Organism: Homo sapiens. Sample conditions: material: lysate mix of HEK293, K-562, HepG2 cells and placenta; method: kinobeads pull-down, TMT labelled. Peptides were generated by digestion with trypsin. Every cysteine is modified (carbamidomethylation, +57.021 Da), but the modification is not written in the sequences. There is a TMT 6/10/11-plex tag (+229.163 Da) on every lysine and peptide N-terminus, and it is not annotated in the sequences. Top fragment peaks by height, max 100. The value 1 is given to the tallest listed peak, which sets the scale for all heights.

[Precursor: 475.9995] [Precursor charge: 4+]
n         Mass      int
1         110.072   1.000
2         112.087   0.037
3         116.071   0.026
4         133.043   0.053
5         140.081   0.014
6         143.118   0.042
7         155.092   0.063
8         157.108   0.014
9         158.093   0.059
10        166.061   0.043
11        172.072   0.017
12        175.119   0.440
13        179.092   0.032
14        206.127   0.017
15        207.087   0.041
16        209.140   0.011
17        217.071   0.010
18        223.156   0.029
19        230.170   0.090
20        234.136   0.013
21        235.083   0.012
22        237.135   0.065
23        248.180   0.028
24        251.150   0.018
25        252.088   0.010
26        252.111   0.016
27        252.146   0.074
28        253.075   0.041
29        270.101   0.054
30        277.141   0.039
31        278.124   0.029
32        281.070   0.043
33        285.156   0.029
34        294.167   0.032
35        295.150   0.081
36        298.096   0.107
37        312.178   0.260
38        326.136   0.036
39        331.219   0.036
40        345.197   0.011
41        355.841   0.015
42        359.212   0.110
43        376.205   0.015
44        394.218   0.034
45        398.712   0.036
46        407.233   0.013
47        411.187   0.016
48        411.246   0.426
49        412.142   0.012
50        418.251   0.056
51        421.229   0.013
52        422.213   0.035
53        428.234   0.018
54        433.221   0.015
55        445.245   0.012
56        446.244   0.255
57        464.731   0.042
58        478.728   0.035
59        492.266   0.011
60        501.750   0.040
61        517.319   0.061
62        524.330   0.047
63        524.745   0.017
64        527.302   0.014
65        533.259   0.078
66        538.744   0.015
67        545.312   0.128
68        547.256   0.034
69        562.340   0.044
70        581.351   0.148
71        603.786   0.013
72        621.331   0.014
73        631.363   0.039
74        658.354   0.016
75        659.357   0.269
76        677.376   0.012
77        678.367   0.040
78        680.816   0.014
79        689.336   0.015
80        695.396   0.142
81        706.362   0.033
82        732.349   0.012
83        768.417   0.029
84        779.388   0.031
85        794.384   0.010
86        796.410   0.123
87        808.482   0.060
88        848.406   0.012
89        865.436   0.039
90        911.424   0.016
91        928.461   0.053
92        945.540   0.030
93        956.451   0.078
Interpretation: ESVNHCHLNGIVHR, near certain
Modified residues: only the fixed ones
Formula: C77[13C]4H130N27[15N]O23S
Monoisotopic mass: 1899.9689 Da
Intensity explained: 80%
Cleavages seen: 13 of 13
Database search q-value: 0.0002
Protein's organism: Homo sapiens
Precursor neutral mass: 1899.969 Da
Peptide ends: one end was not made by the enzyme
Order not shown by the fragments: none
Labelled peaks: 175.119 -> y1, 312.178 -> y2, 411.246 -> y3, 206.127 -> y3²⁺, 524.330 -> y4, 581.351 -> y5, 695.396 -> y6, 808.482 -> y7, 945.540 -> y8, 359.212 -> b1, 446.244 -> b2, 545.312 -> b3, 659.357 -> b4, 796.410 -> b5, 398.712 -> b5²⁺, 956.451 -> b6, 478.728 -> b6²⁺, 547.256 -> b7²⁺, 689.336 -> b10²⁺, 157.108 -> y1-H2O, 158.093 -> y1-NH3, 294.167 -> y2-H2O, 295.150 -> y2-NH3, 394.218 -> y3-NH3, 678.367 -> y6-NH3, 428.234 -> b2-H2O, 527.302 -> b3-H2O, 779.388 -> b5-NH3, 538.744 -> b7-NH3²⁺, 680.816 -> b10-NH3²⁺, 331.219 -> a1, 418.251 -> a2, 517.319 -> a3, 631.363 -> a4, 768.417 -> a5, 172.072 -> int. NG, 209.140 -> int. VH-CO, 223.156 -> int. HL-CO, 237.135 -> int. VH, 251.150 -> int. HL, 252.111 -> int. NH, 270.101 -> int. HC-CO, 285.156 -> int. LNG, 298.096 -> int. HC, 412.142 -> int. NHC, 422.213 -> int. HLNG, 110.072 -> immonium H, 112.087 -> immonium R-NH3, 133.043 -> immonium C(cam), 230.170 -> cleaved tag